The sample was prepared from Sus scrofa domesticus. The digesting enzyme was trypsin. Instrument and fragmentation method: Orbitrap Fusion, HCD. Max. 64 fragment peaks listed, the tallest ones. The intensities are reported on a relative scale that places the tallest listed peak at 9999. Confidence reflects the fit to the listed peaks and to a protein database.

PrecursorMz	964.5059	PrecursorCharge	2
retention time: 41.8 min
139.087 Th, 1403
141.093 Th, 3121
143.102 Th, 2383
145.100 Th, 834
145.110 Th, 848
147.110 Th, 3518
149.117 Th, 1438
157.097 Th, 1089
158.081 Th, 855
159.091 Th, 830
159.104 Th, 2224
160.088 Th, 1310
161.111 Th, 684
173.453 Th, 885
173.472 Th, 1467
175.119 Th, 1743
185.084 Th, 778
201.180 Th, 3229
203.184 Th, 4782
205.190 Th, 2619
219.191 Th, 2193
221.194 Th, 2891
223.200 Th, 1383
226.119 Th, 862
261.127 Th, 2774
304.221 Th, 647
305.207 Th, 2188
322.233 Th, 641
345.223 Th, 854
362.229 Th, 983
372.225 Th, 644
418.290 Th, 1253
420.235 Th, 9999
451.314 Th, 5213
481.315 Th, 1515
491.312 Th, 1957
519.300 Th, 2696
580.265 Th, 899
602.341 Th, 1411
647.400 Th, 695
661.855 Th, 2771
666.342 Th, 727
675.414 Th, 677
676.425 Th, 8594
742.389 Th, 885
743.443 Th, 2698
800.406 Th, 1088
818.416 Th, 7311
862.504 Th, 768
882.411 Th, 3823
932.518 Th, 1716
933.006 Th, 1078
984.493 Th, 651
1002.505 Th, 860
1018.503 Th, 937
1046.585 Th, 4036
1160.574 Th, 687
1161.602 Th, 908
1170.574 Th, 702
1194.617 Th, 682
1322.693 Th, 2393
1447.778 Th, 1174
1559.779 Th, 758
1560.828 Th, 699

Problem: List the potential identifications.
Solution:
1. [iTRAQ8plex]-DVM[Oxidation]TDPSWPQK[iTRAQ8plex] (high, 99%)

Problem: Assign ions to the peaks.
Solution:
420.235  b1+
676.425  y3+
818.416  b5-CH4SO+
451.314  y1+
1046.585  y6+
882.411  b5+
519.300  b2+
491.312  a2+
932.518  y5-NH3+
602.341  b3-CH4SO+
1161.602  y7+
159.091  imm. W
862.504  y4+
666.342  b3+

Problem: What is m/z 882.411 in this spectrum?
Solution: Peak at m/z 882.411, assigned b5+: the first 5 residues (DVMTD), charge 1+.

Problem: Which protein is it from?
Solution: Collagen alpha-1(XV) chain (A0A480QLU3), residues 1289 to 1299; the same sequence is also encoded elsewhere (other genes: 69).